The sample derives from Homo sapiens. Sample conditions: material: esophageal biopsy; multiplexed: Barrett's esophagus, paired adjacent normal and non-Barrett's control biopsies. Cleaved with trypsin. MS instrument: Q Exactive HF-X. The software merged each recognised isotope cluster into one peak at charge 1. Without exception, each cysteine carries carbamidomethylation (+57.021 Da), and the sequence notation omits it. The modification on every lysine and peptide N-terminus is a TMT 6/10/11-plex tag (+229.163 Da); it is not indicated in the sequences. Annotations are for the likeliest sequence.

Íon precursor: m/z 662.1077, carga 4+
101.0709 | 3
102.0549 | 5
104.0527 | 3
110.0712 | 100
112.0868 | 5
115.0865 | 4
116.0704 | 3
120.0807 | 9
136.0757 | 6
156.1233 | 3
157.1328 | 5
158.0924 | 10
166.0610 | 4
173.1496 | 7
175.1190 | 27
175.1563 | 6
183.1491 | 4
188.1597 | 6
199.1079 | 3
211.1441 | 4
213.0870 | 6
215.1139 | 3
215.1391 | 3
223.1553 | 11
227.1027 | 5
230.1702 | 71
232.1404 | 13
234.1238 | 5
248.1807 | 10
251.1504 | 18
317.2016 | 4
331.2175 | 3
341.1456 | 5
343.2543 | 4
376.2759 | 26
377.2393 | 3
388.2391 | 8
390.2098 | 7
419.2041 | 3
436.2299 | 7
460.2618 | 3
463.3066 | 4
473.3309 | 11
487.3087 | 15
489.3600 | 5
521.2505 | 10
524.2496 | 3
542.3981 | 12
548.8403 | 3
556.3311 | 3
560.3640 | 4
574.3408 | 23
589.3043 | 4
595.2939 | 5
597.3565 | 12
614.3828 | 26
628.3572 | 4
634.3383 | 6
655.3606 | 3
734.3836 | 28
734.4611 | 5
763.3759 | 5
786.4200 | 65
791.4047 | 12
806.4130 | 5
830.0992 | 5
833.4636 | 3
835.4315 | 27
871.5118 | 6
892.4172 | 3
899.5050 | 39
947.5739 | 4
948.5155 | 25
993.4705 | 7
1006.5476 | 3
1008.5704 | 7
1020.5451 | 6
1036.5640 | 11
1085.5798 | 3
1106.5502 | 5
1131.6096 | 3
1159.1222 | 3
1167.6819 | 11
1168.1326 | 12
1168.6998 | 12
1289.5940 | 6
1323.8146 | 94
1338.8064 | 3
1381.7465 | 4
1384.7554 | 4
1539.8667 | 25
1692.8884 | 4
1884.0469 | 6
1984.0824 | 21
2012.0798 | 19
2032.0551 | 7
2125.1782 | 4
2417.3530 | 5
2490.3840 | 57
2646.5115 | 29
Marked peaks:
* 101.0709 = imm(Q)
* 102.0549 = imm(E)
* 104.0527 = imm(M)
* 112.0868 = imm(R-NH3)
* 158.0924 = y1-NH3
* 175.1190 = y1
* 230.1702 = tag ion
* 343.2543 = b1
* 390.2098 = y4
* 521.2505 = y5
* 597.3565 = b3-NH3
* 614.3828 = b3
* 628.3572 = b13+++
* 634.3383 = y6
* 763.3759 = y7
* 892.4172 = y8
* 993.4705 = y9
* 1006.5476 = b14++
* 1106.5502 = y10
* 1539.8667 = b10
* 1692.8884 = y14
* 1984.0824 = a14
* 2012.0798 = b14
* 2032.0551 = y17
* 2125.1782 = b15
Interpretation: IRDPNQGGKDITEEIMSGAR
Posterior probability: 95%
PTMs: only the fixed ones
Formula: C105[13C]8H191N31[15N]2O37S
Calculated mass: 2644.4008 Da
Precursor error: +0.3 ppm
Share of listed intensity explained: 25%
Bonds covered: 11 of 19
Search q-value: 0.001
Protein match: Eukaryotic translation initiation factor 4 gamma 1 (EIF4G1, Q04637)
Position in protein: 182-201
Species: Homo sapiens
Residues the ladder does not order: R2-D3, P4-Q6, G7-D10, S17-A19